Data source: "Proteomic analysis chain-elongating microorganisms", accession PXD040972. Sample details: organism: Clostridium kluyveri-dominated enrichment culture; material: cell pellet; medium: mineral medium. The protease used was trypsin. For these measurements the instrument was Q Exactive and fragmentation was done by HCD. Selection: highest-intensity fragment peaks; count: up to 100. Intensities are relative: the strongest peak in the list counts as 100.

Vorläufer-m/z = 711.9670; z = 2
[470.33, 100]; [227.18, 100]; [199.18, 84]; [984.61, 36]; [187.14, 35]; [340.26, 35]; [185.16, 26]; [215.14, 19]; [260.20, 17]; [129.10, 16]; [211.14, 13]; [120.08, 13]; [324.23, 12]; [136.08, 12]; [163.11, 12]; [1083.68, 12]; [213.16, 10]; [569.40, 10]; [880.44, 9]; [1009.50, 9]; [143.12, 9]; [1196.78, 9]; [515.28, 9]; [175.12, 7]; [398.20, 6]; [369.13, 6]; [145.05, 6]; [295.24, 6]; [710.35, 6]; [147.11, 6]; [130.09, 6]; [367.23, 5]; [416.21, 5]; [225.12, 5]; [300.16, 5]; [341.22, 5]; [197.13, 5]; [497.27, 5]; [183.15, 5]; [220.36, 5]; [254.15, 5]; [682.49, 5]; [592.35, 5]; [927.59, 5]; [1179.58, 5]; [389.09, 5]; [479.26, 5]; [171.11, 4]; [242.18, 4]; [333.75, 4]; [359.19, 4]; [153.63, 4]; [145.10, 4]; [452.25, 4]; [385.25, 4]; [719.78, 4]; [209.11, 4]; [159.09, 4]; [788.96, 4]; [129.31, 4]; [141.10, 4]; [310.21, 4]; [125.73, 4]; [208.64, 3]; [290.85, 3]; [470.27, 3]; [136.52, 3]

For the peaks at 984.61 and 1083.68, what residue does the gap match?
The gap equals 99.07 and corresponds to valine (V), which has a residue mass of 99.07.

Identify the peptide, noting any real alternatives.
IILVGGSTLVPIIK [very high]

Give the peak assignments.
  129.10 y1-H2O
  130.09 y1-NH3
  147.11 y1
  183.15 int. PI-CO
  185.16 int. LV-CO
  187.14 int. TL-CO
  197.13 int. VP
  199.18 a2
  211.14 int. PI
  213.16 int. LV
  215.14 int. TL
  227.18 b2
  260.20 y2
  310.21 int. LVP
  324.23 int. PII
  340.26 b3
  359.19 int. GSTL
  470.33 y4
  569.40 y5
  682.49 y6
  927.59 y9
  984.61 y10
  1083.68 y11

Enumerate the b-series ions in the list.
b2 and b3.

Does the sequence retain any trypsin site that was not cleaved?
None present.